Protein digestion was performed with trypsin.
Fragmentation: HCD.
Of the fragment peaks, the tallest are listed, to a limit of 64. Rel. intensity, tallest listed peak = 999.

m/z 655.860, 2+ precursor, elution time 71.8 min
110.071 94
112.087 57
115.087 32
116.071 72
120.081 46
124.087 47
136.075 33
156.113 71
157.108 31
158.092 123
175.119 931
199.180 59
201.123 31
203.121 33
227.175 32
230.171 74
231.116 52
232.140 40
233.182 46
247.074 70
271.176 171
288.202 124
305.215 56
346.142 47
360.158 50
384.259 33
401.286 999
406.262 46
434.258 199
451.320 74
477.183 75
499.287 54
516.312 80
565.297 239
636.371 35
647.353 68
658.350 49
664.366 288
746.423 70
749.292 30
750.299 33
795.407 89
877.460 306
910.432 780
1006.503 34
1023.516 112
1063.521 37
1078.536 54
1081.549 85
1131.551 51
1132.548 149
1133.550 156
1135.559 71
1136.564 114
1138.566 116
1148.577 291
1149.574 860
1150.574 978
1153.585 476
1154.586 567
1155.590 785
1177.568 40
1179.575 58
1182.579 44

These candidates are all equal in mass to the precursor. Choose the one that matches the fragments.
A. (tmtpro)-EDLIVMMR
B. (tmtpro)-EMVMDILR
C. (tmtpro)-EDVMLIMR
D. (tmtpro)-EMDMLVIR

Option B.

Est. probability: 99%
Ion assignments: 112.087 = Imm-R-17 | 157.108 = y1-18 | 158.092 = y1-17 | 175.119 = y1 | 199.180 = internal-IL-28 | 203.121 = internal-MV-28 | 227.175 = internal-IL | 231.116 = internal-MV | 247.074 = internal-MD | 271.176 = y2-17 | 288.202 = y2 | 305.215 = whole tag | 346.142 = internal-VMD | 360.158 = internal-MDI | 384.259 = y3-17 | 401.286 = y3 | 406.262 = a1 | 434.258 = b1 | 477.183 = internal-MVMD | 499.287 = y4-17 | 516.312 = y4 | 565.297 = b2 | 636.371 = a3 | 647.353 = y5 | 664.366 = b3 | 746.423 = y6 | 795.407 = b4 | 877.460 = y7 | 910.432 = b5 | 1023.516 = b6